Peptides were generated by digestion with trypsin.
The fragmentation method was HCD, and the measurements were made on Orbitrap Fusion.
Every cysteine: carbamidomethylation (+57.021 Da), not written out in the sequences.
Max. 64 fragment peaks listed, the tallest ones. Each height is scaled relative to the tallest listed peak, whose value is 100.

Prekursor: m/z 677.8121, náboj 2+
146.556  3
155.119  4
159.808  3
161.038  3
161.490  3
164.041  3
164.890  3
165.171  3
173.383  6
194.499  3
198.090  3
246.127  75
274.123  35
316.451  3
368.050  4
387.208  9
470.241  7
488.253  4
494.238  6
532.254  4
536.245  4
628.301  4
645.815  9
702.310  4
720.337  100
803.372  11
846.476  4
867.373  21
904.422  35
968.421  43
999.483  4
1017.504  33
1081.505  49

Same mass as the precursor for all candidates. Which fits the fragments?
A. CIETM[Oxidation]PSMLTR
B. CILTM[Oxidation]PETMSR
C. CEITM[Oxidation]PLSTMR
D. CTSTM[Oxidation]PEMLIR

CILTM[Oxidation]PETMSR (B).

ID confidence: 99%
Explained peaks:
  246.127 a2
  274.123 b2
  387.208 b3
  470.241 b4-H2O
  488.253 b4
  494.238 y4
  532.254 y9-H2O^2
  645.815 parent-CH4SO^2
  720.337 y6
  803.372 y7-CH4SO
  867.373 y7
  904.422 y8-CH4SO
  968.421 y8
  1017.504 y9-CH4SO
  1081.505 y9